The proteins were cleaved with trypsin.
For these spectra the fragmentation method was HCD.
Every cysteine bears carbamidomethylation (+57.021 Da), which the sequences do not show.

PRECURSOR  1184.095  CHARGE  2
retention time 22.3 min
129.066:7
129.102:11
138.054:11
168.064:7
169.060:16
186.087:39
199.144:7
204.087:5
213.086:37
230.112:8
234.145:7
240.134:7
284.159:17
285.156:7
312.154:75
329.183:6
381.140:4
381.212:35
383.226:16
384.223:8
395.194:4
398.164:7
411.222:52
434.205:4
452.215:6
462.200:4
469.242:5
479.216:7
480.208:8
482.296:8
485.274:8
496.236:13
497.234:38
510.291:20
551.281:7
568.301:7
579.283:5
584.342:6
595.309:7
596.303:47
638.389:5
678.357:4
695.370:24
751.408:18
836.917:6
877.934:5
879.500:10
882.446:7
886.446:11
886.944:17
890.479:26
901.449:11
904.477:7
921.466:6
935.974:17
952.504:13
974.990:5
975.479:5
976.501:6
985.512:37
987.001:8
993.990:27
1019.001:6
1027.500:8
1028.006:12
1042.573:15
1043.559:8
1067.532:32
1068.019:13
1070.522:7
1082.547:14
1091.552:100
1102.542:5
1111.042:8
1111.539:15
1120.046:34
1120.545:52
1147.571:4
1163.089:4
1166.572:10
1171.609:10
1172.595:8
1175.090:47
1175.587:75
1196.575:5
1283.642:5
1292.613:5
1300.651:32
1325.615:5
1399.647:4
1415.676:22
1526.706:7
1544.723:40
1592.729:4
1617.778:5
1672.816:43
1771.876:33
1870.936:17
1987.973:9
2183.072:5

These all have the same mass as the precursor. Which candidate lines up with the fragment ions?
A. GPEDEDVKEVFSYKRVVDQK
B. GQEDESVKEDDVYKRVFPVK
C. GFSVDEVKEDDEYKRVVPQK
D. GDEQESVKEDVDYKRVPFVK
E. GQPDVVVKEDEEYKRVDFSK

E fits best.

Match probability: 0.99
Interpreted peaks:
mz,ion
234.145,y2
381.212,y3
496.236,y4
595.309,y5
751.408,y6
879.500,y7
1042.573,y8
1171.609,y9
1300.651,y10
1415.676,y11
1544.723,y12
1672.816,y13
836.917,y13^2+
1771.876,y14
886.446,y14^2+
1870.936,y15
935.974,y15^2+
985.512,y16^2+
1091.552,y18^2+
186.087,b2
398.164,b4
497.234,b5
596.303,b6
695.370,b7
952.504,b9
1067.532,b10
1196.575,b11
1325.615,b12
886.944,b15^2+
993.990,b17^2+
1111.042,b19^2+
129.102,y1-H2O
1526.706,y12-H2O
976.501,y16-H2O^2+
1082.547,y18-H2O^2+
169.060,b2-NH3
381.140,b4-NH3
480.208,b5-NH3
579.283,b6-NH3
877.934,b15-H2O^2+
469.242,a5
1175.090,precursor-H2O^2+
1175.587,precursor-NH3^2+
199.144,internal-VV
213.086,internal-PD
312.154,internal-PDV
411.222,internal-PDVV
510.291,internal-PDVVV
638.389,internal-PDVVVK
1111.539,b19^2+ isotope